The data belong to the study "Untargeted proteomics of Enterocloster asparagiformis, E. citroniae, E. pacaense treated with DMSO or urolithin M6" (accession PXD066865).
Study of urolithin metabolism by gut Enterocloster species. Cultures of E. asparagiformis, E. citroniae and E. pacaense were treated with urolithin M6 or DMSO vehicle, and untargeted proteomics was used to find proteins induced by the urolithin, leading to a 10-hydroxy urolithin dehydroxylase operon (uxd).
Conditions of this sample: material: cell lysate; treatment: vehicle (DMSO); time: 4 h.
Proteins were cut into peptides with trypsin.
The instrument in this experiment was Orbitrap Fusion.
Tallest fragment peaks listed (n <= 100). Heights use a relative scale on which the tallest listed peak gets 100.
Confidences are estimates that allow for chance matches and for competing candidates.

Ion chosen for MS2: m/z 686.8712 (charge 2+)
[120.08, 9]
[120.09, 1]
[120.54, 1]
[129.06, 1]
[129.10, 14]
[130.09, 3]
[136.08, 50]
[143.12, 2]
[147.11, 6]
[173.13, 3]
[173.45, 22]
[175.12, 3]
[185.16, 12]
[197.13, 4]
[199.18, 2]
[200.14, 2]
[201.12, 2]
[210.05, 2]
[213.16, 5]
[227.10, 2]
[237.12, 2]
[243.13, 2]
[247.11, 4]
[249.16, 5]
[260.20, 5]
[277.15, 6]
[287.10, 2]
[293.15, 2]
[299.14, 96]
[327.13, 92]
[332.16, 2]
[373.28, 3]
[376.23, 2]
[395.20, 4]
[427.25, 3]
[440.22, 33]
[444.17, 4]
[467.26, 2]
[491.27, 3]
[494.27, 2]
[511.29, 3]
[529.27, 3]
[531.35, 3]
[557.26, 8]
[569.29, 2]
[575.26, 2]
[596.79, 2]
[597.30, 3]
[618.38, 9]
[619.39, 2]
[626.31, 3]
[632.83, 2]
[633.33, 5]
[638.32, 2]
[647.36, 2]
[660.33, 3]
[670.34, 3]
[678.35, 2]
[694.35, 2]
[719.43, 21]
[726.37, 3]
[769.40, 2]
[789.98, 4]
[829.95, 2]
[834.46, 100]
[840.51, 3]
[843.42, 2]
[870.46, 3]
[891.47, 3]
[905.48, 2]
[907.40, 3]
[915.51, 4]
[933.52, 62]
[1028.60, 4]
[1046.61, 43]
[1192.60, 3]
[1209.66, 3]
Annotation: 147.11 y1+ +K | 260.20 y2+ +L | 373.28 y3+ +I | 531.35 y5+ +GT | 618.38 y6+ +S | 719.43 y7+ +T | 834.46 y8+ +N[Deamidated] | 933.52 y9+ +V | 467.26 y9++ | 1046.61 y10+ +L | 1209.66 y11+ +Y | 327.13 b2+ +YY | 440.22 b3+ +L | 129.10 y1-H2O+ | 130.09 y1-NH3+ | 915.51 y9-H2O+ | 1028.60 y10-H2O+ | 299.14 a2+ | 185.16 int. LV-CO | 213.16 int. LV | 249.16 int. YL-CO | 277.15 int. YL | 376.23 int. YLV | 136.08 immonium Y
Possible peptides:
1) YYLVN[Deamidated]TSGTILK | 0.99
Modified residues: deamidation on N5; Elemental formula: C64H101N13O20; Monoisotopic mass: 1371.7286 Da; Backbone bonds with an ion: 10 of 11; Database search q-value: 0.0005; Species: [Clostridium] asparagiforme; Measured neutral mass: 1371.728 Da; Order not fixed by the main ion series: G8-T9